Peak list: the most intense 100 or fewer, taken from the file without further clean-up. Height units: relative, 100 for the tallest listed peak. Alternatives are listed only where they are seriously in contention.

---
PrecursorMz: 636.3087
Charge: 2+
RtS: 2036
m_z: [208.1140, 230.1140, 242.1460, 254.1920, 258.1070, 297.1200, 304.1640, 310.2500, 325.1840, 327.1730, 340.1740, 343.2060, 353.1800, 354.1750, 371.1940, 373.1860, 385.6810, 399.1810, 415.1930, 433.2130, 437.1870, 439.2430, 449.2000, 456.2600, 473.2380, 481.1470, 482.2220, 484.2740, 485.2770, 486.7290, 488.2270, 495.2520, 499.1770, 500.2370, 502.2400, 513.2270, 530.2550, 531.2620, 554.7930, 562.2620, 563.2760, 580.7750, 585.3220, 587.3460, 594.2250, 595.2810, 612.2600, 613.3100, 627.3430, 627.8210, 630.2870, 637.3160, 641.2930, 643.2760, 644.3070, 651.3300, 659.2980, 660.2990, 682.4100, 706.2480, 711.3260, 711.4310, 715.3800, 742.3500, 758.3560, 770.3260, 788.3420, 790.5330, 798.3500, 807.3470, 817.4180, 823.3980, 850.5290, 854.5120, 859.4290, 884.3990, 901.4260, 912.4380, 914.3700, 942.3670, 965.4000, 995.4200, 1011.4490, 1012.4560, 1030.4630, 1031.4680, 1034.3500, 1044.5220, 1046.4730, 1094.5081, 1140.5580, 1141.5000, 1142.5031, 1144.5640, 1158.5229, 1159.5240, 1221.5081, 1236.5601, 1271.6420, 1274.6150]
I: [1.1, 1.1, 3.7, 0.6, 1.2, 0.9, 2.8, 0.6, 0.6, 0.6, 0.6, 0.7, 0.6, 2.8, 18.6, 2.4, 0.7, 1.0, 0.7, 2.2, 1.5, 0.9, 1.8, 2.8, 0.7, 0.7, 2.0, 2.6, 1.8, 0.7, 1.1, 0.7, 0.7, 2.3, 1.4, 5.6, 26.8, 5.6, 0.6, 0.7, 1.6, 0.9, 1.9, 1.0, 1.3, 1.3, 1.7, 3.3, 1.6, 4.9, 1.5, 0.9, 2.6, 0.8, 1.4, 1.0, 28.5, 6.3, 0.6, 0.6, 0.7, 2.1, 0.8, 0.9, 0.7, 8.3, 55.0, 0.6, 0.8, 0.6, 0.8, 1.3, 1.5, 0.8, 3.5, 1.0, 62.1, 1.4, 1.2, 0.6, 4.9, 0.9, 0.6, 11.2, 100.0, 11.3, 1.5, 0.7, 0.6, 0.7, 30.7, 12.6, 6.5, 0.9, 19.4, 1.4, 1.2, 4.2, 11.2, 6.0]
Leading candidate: IQELEEPEER
Est. probability: 0.99
Elemental formula: C53H86N14O22
Monoisotopic mass: 1270.6041 Da
Explained intensity: 75%
Bonds covered: 7 of 9
Protein match: Cocaine esterase (CES2, O00748)
Measured neutral mass: 1270.603 Da
Assignments: 230.1140 [int(QE-CO)] | 242.1460 [b2] | 258.1070 [int(QE)] | 304.1640 [y2] | 353.1800 [b3-H2O] | 371.1940 [b3] | 415.1930 [y3-H2O] | 484.2740 [b4] | 500.2370 [int(QELE)] | 513.2270 [y4-NH3] | 530.2550 [y4] | 531.2620 [y4 iso1] | 585.3220 [a5] | 613.3100 [b5] | 641.2930 [y5-H2O] | 659.2980 [y5] | 660.2990 [y5 iso1] | 742.3500 [b6] | 770.3260 [y6-H2O] | 788.3420 [y6] | 884.3990 [y7-NH3] | 901.4260 [y7] | 1012.4560 [y8-H2O] | 1030.4630 [y8] | 1031.4680 [y8 iso1] | 1141.5000 [y9-NH3] | 1142.5031 [y9-NH3 iso1] | 1158.5229 [y9] | 1159.5240 [y9 iso1]

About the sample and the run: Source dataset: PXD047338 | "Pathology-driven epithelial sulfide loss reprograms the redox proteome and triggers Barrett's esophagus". The material is from Homo sapiens. Experimental condition: material: esophageal biopsy. Protease used: trypsin. The measurements were made on timsTOF Pro 2.